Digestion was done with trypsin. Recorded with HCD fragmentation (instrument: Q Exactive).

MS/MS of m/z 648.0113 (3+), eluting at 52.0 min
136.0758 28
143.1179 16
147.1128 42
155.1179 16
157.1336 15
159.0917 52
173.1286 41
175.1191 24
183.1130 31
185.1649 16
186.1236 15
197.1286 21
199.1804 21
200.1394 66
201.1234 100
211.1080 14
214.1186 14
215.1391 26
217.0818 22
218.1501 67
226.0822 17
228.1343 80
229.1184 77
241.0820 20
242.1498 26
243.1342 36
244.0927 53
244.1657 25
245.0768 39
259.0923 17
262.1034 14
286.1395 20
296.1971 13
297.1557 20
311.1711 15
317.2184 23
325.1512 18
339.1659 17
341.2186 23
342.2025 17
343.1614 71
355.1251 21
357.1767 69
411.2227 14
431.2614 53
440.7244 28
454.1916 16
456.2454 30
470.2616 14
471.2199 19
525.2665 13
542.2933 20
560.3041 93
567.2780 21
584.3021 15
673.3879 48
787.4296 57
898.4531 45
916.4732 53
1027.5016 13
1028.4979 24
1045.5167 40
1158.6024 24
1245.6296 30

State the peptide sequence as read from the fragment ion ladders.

Neutral precursor mass: 1941.012 Da, from m/z 648.0113 at charge 3+.

y ions: C-terminus first, starting mass water plus a proton (19.018):
y1 147.1128: +128.0950 = K
y2 218.1501: +71.0373 = A
y3 317.2184: +99.0683 = V
y4 431.2614: +114.0430 = N
y5 560.3041: +129.0427 = E
y6 673.3879: +113.0838 = L/I
y7 787.4296: +114.0417 = N
y8 916.4732: +129.0436 = E
y9 1045.5167: +129.0435 = E
y10 1158.6024: +113.0857 = L/I
y11 1245.6296: +87.0272 = S
From the last y ion to the whole peptide (MH+): 696.39 = a gap, left open

Starting from a proton (1.007), the b series reads from the N-terminus:
b 242.1498: +241.1425 = possibly L/I + Q
b 357.1767: +115.0269 = D
b 470.2616: +113.0849 = L/I
b 584.3021: +114.0405 = N

Joining the ladders at b 584.3021 and y 1245.6296: 113.09 = L/I

Together the steps give [241.1425 Da]DLNLSLEENLENVAK, with each open stretch written as its mass. Mass does not tell L from I, so L stands for either.

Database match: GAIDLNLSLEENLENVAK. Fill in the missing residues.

241.1425 Da is GAI, whose residues add up to 241.143.
Calculated mass 1941.005 Da; observed 1941.012 Da.

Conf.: 0.99
Peak labels: 147.1128 is y1 +K, 218.1501 is y2 +A, 317.2184 is y3 +V, 431.2614 is y4 +N, 560.3041 is y5 +E, 673.3879 is y6 +L, 787.4296 is y7 +N, 916.4732 is y8 +E, 1045.5167 is y9 +E, 1158.6024 is y10 +L, 1245.6296 is y11 +S, 242.1498 is b3 +GAI, 357.1767 is b4 +D, 470.2616 is b5 +L, 584.3021 is b6 +N, 200.1394 is y2-18, 201.1234 is y2-17, 542.2933 is y5-18, 1027.5016 is y9-18, 1028.4979 is y9-17, 339.1659 is b4-18, 567.2780 is b6-17, 186.1236 is internal NV-28, 214.1186 is internal NV, 215.1391 is internal LE-28, 226.0822 is internal EN-18, 228.1343 is internal LN, 229.1184 is internal ID, 241.0820 is internal EE-18, 243.1342 is internal LE, 244.0927 is internal EN, 259.0923 is internal EE, 341.2186 is internal LNL, 342.2025 is internal IDL, 343.1614 is internal DLN, 456.2454 is internal IDLN, 471.2199 is internal NLEN